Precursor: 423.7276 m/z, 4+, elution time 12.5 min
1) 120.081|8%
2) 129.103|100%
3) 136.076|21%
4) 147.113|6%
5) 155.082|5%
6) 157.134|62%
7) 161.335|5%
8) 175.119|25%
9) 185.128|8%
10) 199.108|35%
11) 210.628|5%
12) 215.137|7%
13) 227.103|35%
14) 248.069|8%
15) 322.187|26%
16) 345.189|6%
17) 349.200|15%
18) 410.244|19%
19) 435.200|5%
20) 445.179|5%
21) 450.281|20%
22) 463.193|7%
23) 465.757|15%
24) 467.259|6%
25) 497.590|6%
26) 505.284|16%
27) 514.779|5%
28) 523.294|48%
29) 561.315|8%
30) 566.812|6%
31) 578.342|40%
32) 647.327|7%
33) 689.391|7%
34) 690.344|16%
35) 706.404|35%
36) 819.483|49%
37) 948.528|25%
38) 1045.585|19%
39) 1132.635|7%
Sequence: ALKSC[Carbamidomethyl]SPELQQKFR
ID confidence: 0.99
PTMs: carbamidomethylation on C5
Formula: C73H122N22O22S
Monoisotopic mass: 1690.8825 Da
Intensity explained: 72%
Taxon: Homo sapiens
Measured neutral mass: 1690.881 Da
Order not shown by the fragments: A1-L2, S4-C5
Peak labels:
  120.081 imm. F
  157.134 a2+
  175.119 y1+
  185.128 b2+
  199.108 int(PE-CO)
  227.103 int(PE)
  248.069 int(SC[Carbamidomethyl])
  322.187 y2+
  345.189 y5-NH3++
  349.200 y8+++
  410.244 y6++
  450.281 y3+
  465.757 y7-H2O++
  514.779 y8-NH3++
  523.294 y8++
  561.315 y4-NH3+
  566.812 y9++
  578.342 y4+
  647.327 b6+
  690.344 y11++
  706.404 y5+
  819.483 y6+
  948.528 y7+
  1045.585 y8+

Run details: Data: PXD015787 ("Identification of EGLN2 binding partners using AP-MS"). The analysed material came from Homo sapiens. Experimental condition: material: cell lysate GST pull-down; extract: GST affinity purification, tryptic peptides. Protease used: trypsin. Fragmentation by HCD; spectra measured on Q Exactive.